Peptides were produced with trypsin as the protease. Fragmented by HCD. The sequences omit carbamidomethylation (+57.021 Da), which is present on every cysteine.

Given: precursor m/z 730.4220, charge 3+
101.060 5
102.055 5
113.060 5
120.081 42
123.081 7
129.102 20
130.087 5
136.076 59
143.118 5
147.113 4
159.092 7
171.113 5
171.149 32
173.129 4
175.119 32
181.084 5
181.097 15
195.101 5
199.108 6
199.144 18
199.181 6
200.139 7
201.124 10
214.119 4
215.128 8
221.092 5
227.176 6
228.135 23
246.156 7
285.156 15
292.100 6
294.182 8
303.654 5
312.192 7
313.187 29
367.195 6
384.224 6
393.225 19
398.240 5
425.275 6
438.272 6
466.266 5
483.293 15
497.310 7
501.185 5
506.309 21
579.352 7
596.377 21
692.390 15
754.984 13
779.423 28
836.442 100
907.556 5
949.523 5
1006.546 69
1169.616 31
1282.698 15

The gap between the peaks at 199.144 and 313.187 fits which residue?
The match is asparagine (N): gap 114.043, residue mass 114.043.

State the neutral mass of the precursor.
2188.244 Da, from (m/z − 1.00728) × 3.

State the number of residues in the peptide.
Length: 20 residues.

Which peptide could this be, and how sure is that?
VVNLGIPTLLYGLGSWLFAR - very high

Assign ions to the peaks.
120.081	immonium F
136.076	immonium Y
143.118	int. LG-CO
159.092	immonium W
171.113	int. LG
171.149	a2
175.119	y1
181.097	int. PT-H2O
199.108	int. PT
199.144	b2
199.181	int. LL-CO
200.139	int. NL-CO
214.119	int. VN
221.092	int. YG
227.176	int. LL
228.135	int. NL
246.156	y2
285.156	int. NLG
294.182	int. IPT-H2O
312.192	int. IPT
313.187	b3
384.224	int. VNLG
393.225	y3
398.240	int. NLGI
425.275	int. IPTL
466.266	b5-NH3
483.293	b5
506.309	y4
579.352	b6-NH3
596.377	b6
692.390	y5
779.423	y6
836.442	y7
907.556	b9
949.523	y8
1006.546	y9
1169.616	y10
1282.698	y11

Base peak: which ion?
m/z 836.442 corresponds to y7, i.e. the last 7 residues (GSWLFAR), charge 1+.